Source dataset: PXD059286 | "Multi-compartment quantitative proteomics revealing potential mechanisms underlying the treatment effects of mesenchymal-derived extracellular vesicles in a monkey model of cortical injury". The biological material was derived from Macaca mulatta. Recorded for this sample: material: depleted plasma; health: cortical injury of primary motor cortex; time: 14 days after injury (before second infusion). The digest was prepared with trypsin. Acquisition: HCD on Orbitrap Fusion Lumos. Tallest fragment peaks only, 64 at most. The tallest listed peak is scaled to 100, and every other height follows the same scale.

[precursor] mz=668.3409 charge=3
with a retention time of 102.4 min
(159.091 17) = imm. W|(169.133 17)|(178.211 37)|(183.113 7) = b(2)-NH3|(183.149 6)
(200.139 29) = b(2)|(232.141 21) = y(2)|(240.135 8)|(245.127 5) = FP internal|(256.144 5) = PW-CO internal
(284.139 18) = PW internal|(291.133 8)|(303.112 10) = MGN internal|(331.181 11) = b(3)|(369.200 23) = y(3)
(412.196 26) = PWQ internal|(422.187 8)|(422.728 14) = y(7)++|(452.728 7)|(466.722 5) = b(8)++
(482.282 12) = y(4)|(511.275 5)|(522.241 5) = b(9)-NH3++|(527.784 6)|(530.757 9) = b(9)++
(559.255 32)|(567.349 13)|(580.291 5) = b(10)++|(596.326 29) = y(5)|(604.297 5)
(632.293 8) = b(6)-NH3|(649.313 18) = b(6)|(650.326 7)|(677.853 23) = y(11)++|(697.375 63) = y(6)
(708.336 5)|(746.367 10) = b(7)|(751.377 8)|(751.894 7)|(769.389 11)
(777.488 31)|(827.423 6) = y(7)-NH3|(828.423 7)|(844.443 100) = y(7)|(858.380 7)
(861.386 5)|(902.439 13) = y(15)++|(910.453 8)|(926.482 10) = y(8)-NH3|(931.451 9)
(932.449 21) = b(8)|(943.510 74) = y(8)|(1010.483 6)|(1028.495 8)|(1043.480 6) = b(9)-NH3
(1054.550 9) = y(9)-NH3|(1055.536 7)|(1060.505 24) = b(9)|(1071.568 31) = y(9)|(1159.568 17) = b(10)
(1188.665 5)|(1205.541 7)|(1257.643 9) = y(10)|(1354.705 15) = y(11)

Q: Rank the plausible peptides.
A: AKMGNFPWQVFTNIHGR [0.99]

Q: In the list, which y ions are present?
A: y2, y3, y4, y5, y6, y7, y8, y9, y10, y11 and y15.

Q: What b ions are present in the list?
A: b2, b3, b6, b7, b8, b9 and b10.

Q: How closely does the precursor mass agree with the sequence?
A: The calculated value is m/z 668.3405, and the resulting error is +0.6 ppm.

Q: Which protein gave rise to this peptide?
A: Complement C1r subcomponent (C1R, F7DNJ5), residues 473 to 489.